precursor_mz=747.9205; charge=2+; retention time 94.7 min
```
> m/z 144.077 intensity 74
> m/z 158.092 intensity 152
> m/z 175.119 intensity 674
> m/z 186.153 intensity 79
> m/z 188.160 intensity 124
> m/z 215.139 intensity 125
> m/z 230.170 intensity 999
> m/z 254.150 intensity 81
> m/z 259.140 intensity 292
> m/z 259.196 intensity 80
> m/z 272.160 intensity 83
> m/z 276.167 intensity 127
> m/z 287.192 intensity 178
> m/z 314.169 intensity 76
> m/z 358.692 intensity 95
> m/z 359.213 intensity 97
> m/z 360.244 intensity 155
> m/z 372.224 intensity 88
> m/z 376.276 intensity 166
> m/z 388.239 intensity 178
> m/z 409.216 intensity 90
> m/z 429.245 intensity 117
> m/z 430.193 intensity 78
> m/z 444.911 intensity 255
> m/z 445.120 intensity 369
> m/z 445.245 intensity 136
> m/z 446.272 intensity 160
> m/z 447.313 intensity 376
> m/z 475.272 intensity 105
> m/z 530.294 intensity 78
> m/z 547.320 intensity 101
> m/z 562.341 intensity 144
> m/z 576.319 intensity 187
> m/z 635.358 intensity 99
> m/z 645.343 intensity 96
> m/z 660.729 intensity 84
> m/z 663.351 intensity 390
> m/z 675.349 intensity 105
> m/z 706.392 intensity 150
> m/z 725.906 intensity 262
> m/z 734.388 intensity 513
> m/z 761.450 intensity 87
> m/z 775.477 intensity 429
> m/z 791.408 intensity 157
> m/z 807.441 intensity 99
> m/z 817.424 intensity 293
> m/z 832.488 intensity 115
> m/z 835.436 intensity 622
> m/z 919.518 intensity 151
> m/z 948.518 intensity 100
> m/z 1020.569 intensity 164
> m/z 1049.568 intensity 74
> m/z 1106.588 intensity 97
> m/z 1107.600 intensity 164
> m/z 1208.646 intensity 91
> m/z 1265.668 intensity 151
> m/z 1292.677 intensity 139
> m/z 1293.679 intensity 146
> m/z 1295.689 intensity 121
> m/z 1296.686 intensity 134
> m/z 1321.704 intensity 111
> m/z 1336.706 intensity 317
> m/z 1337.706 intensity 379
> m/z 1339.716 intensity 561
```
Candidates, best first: {"[TMT6plex]-GTSTSATLTGLTR": 0.99}
Chemical formula: C59[13C]4H112N17[15N]O23
Theoretical neutral mass: 1493.8252 Da
Precursor error: +0.8 ppm
Protein's organism: Homo sapiens
Ions assigned: 230.17 [cleaved tag] | 175.12 [y1] | 835.44 [b7] | 734.39 [b6] | 663.35 [b5] | 817.42 [b7-H2O] | 259.14 [y2-NH3] | 576.32 [b4] | 388.24 [b2] | 287.19 [b1] | 1107.60 [y11] | 1020.57 [y10] | 446.27 [y4] | 360.24 [a2] | 158.09 [y1-NH3] | 919.52 [y9] | 706.39 [a6] | 276.17 [y2] | 215.14 [int. TL] | 429.25 [y4-NH3] | 832.49 [y8] | 475.27 [b3] | 547.32 [y5] | 948.52 [b8] | 635.36 [a5] | 807.44 [a7] | 1106.59 [b10] | 645.34 [b5-H2O] | 1208.65 [y12] | 372.22 [y3-NH3] | 761.45 [y7] | 272.16 [int. LTG] | 254.15 [int. LTG-H2O] | 259.20 [a1] | 530.29 [y5-NH3] | 1049.57 [b9]

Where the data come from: The sample analysed here came from Homo sapiens. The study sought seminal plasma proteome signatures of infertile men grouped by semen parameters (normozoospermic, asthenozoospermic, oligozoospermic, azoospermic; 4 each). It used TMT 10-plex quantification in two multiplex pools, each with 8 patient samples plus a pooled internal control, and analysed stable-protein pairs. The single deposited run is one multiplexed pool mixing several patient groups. Experimental condition: material: seminal plasma. The protease used was trypsin. Run on LTQ Orbitrap Velos, fragmented with HCD.